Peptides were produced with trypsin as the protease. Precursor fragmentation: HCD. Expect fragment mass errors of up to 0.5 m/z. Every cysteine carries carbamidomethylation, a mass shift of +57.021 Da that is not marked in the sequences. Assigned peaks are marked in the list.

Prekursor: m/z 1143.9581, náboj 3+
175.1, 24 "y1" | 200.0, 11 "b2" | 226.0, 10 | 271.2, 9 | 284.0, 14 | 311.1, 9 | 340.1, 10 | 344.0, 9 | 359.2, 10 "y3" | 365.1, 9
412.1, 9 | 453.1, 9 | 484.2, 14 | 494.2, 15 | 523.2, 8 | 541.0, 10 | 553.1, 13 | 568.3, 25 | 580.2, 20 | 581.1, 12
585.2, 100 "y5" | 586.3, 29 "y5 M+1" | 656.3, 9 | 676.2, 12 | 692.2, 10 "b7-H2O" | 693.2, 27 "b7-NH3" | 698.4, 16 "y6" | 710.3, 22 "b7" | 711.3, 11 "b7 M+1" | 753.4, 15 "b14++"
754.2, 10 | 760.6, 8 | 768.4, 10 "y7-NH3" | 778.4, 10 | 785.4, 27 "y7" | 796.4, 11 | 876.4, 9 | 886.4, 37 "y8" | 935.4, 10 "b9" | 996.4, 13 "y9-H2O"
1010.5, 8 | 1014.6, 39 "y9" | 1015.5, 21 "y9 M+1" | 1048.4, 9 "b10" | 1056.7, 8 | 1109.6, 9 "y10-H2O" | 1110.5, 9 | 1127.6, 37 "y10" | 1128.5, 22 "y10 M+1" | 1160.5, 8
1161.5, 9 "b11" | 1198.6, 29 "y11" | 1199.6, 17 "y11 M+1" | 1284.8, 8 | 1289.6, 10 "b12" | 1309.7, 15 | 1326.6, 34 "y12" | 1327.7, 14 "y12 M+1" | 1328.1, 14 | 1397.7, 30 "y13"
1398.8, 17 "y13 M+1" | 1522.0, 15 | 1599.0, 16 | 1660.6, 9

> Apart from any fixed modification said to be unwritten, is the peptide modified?
Negative.

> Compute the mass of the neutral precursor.
Computed: 3428.852 Da. Method: (m/z − 1.00728) × 3.

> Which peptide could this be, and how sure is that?
AQNGPLEPQILQDTLTLSLAQALQTSLPEALR
Probability correct: 99%

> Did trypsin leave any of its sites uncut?
Missed sites: 0.

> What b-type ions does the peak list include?
b2, b7, b9, b10, b11, b12 and b14.